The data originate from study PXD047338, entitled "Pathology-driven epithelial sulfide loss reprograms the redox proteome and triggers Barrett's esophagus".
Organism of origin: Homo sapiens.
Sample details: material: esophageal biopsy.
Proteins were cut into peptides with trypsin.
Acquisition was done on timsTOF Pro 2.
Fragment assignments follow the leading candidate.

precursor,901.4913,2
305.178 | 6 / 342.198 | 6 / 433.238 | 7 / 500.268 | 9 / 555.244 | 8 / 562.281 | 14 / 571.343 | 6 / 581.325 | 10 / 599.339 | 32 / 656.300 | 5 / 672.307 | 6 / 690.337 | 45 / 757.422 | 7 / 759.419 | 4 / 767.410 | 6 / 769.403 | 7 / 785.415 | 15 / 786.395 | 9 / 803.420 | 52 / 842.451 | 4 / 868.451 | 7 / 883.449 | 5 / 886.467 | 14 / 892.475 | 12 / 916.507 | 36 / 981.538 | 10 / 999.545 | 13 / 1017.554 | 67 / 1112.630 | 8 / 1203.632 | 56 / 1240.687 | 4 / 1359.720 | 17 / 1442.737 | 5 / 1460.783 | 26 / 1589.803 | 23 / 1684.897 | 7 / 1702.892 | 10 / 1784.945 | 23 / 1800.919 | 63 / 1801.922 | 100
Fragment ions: 305.178 is y(3); 342.198 is b(3); 433.238 is y(4); 500.268 is int(LETK(fo)); 562.281 is y(5); 571.343 is a(5); 581.325 is b(5)-H2O; 599.339 is b(5); 690.337 is y(6); 757.422 is a(6); 767.410 is b(6)-H2O; 769.403 is b(13)-NH3 2+; 785.415 is b(6); 786.395 is y(7)-NH3; 803.420 is y(7); 868.451 is b(7)-H2O; 886.467 is b(7); 892.475 is precursor-H2O 2+; 916.507 is y(8); 981.538 is b(8)-H2O; 999.545 is b(8); 1017.554 is y(9); 1112.630 is b(9); 1203.632 is y(10); 1240.687 is b(10); 1359.720 is y(11); 1589.803 is y(13); 1684.897 is y(14)-H2O; 1702.892 is y(14)
Shortlist:
1) VLETK(fo)WTLLQEQGTK (very likely, 90%)
Molecular formula: C81H132N20O26; Calculated monoisotopic mass: 1800.9622 Da; Mass error: +3.3 ppm; Bond coverage: 12 of 14; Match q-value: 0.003; Neutral mass: 1800.968 Da; Residues the ladder does not order: G13-K15